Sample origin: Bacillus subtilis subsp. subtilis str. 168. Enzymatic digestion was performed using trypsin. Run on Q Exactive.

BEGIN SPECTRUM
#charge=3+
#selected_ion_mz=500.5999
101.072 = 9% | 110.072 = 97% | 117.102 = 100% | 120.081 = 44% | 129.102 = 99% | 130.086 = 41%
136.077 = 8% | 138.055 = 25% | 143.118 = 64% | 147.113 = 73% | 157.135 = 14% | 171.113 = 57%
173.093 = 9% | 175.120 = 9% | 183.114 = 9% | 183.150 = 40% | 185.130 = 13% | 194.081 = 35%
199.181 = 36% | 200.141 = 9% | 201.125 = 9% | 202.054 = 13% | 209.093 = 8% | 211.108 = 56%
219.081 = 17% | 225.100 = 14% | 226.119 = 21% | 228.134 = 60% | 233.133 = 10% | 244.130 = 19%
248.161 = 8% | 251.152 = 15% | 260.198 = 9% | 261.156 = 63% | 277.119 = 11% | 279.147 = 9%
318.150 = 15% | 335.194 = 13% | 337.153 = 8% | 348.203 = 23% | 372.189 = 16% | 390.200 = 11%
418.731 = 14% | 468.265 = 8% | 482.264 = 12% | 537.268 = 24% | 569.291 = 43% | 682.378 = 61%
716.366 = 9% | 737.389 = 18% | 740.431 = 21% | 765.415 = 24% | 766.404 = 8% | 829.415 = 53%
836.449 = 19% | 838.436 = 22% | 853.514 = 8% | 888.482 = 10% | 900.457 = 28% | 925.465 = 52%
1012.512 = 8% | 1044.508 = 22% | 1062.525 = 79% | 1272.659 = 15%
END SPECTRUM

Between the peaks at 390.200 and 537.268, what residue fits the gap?
A gap of 147.068 fits phenylalanine (F), residue mass 147.068.

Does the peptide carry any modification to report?
No modifications to list.

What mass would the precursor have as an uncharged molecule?
The calculation (m/z − 1.00728) × 3 returns 1498.778 Da.

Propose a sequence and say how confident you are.
#1 VQPLHSTSLFENK	99%

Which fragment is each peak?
{"147.113": "y1", "261.156": "y2", "390.200": "y3", "537.268": "y4", "737.389": "y6", "838.436": "y7", "925.465": "y8", "1062.525": "y9", "1272.659": "y11", "228.134": "b2", "482.264": "b9^2", "129.102": "y1-H2O", "130.086": "y1-NH3", "244.130": "y2-NH3", "372.189": "y3-H2O", "1044.508": "y9-H2O", "211.108": "b2-NH3", "200.141": "a2", "183.114": "internal SL-H2O", "201.125": "internal SL", "225.100": "internal HS", "226.119": "internal QP", "251.152": "internal LH", "277.119": "internal FE", "348.203": "internal PLH", "101.072": "Q immonium", "110.072": "H immonium", "120.081": "F immonium"}

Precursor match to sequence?
The m/z calculates to 500.5999, so the error is -0.1 ppm.

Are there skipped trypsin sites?
None were missed.